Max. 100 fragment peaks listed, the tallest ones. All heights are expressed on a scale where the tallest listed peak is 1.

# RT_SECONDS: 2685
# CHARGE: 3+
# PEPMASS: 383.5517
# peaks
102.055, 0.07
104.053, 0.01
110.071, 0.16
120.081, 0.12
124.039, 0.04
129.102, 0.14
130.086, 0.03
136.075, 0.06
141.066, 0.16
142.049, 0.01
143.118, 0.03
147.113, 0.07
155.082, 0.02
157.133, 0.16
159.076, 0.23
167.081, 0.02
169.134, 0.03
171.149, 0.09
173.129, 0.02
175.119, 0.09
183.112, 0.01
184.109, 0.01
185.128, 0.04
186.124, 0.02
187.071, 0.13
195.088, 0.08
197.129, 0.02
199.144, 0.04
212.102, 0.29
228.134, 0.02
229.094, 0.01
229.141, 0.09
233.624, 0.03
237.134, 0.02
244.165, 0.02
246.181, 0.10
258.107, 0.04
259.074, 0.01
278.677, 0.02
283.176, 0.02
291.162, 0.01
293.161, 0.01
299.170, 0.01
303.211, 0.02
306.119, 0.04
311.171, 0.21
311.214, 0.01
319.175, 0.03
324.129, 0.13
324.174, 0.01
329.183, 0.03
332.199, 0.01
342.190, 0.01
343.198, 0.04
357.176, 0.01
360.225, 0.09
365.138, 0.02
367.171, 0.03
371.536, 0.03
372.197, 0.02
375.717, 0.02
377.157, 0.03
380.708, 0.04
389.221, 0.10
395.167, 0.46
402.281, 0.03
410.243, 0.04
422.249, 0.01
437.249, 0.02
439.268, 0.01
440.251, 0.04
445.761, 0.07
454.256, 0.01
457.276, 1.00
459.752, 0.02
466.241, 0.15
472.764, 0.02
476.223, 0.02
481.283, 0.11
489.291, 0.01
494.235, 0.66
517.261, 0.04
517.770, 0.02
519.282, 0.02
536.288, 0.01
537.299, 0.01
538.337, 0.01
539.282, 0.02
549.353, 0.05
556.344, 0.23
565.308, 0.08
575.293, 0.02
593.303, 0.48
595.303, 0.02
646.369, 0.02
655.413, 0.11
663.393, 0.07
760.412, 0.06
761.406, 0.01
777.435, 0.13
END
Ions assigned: 102.055 (Imm-E) | 110.071 (Imm-H) | 129.102 (y1-H2O) | 130.086 (y1-NH3) | 147.113 (y1) | 159.076 (internal-GE-CO) | 169.134 (internal-VP-CO) | 171.149 (internal-VV-CO) | 184.109 (internal-PN-CO) | 187.071 (internal-GE) | 195.088 (b2) | 197.129 (internal-VP) | 199.144 (internal-VV) | 212.102 (internal-PN) | 229.141 (y4^2) | 246.181 (y2) | 258.107 (internal-GEA) | 278.677 (y5^2) | 306.119 (b3-H2O) | 311.171 (internal-VPN) | 324.129 (b3) | 343.198 (y3-NH3) | 357.176 (internal-GEAV) | 360.225 (y3) | 367.171 (a4) | 377.157 (b4-H2O) | 395.167 (b4) | 439.268 (y4-H2O) | 440.251 (y4-NH3) | 457.276 (y4) | 466.241 (a5) | 476.223 (b5-H2O) | 494.235 (b5) | 556.344 (y5) | 565.308 (a6) | 575.293 (b6-H2O) | 593.303 (b6) | 655.413 (y6)
Proposed peptide: HGEAVVVPNVK
Chance of being right: 0.99
Also possible: none
PTMs: none | Elemental formula: C51H85N15O15 | Precursor error: -1.5 ppm | Bond coverage: 9 of 10 | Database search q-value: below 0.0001 | Observed mass: 1147.633 Da | Residues whose order the peaks leave open: H1-G2

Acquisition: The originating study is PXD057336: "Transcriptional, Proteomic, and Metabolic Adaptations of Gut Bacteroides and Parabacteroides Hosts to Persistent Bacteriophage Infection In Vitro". Cleaved with trypsin. Note that the data were acquired on Orbitrap Exploris 480 with HCD fragmentation.